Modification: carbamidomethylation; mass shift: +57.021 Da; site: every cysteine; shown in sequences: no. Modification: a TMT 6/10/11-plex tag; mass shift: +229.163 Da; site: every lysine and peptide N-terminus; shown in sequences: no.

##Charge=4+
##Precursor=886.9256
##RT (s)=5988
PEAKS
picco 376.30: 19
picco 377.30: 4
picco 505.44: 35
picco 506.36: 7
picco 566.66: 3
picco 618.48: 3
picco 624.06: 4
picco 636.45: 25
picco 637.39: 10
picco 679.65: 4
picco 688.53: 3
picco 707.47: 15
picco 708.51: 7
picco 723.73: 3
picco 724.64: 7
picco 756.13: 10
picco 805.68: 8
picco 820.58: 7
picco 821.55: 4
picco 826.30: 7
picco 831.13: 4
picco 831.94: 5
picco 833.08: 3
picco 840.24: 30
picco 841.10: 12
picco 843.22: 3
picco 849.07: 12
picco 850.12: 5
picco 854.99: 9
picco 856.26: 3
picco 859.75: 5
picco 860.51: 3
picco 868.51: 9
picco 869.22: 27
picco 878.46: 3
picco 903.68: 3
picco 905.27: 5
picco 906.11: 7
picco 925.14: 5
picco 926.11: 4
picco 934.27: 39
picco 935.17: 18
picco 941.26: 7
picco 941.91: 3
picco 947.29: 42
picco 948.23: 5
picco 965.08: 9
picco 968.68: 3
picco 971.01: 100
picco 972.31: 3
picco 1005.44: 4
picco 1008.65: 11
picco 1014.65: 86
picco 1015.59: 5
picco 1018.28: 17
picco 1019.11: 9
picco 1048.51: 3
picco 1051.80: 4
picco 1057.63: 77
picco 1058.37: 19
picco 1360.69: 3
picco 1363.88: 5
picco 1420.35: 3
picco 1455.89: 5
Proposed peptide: NSMHVDM(+15.99)ADEAYSIGPAPSQQSYLAMEK
P(correct): 0.55
Other possibilities: NSM(+15.99)HVDMADEAYSIGPAPSQQSYLAMEK (prob. 0.45)
Protein: Methylcrotonoyl-CoA carboxylase subunit alpha, mitochondrial (Mccc1, Q99MR8)
Precursor neutral mass: 3543.673 Da
Assignments for the first candidate:
376.30  y1
377.30  y1 iso1
505.44  y2
506.36  y2 iso1
618.48  y3-H2O
624.06  b9^2
636.45  y3
637.39  y3 iso1
688.53  b10^2
707.47  y4
708.51  y4 iso1
756.13  y11^2
805.68  b12^2
820.58  y5
821.55  y5 iso1
840.24  y13^2
849.07  b13^2
868.51  y14^2
934.27  b15^2
968.68  y16^2
1018.28  b17^2
1057.63  b18-H2O^2

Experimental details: Organism of origin: Mus musculus. Peptides were generated by digestion with trypsin. For these spectra the fragmentation method was CID. Low-resolution MS/MS; allow 0.5 m/z on fragment masses.